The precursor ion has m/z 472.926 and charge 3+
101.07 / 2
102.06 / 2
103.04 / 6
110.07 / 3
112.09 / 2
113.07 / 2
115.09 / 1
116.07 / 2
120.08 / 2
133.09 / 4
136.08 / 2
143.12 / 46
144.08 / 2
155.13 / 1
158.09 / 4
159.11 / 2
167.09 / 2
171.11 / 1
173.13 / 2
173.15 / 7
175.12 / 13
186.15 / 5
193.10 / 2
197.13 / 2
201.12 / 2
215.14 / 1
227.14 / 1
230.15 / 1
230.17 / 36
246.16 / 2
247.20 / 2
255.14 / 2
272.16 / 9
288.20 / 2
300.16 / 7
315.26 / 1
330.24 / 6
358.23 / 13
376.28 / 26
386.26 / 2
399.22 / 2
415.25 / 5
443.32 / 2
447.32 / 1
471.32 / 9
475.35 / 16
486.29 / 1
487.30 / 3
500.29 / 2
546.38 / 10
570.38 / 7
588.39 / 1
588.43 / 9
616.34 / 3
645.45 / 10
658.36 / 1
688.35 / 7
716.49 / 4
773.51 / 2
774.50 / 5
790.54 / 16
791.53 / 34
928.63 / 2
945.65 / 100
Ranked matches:
  (+229.16)-GQASDIEIQAR - 0.90
Modified residues: a TMT 6/10/11-plex tag on the N-terminus | Elemental formula: C56[13C]4H102N17[15N]O21 | Bond coverage: 7 of 10 | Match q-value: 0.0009 | Protein: ATP-dependent Clp protease proteolytic subunit (clpP, Q0KBK4) | Organism: Cupriavidus necator | Measured neutral mass: 1415.756 Da | Residues whose order the peaks leave open: G1-Q2, S4-D5, I8-Q9
Fragment assignments: 101.07 immonium Q | 102.06 immonium E | 112.09 immonium R-NH3 | 158.09 y1-NH3 | 175.12 y1 | 230.17 whole tag | 246.16 y2 | 415.25 b2 | 486.29 b3 | 487.30 y4 | 616.34 y5 | 688.35 b5

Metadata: The sample comes from Cupriavidus necator H16. The sample: strain: H16; material: cells. The peptides come from proteins digested with trypsin. Recorded on Q Exactive. The software merged each recognised isotope cluster into one peak at charge 1.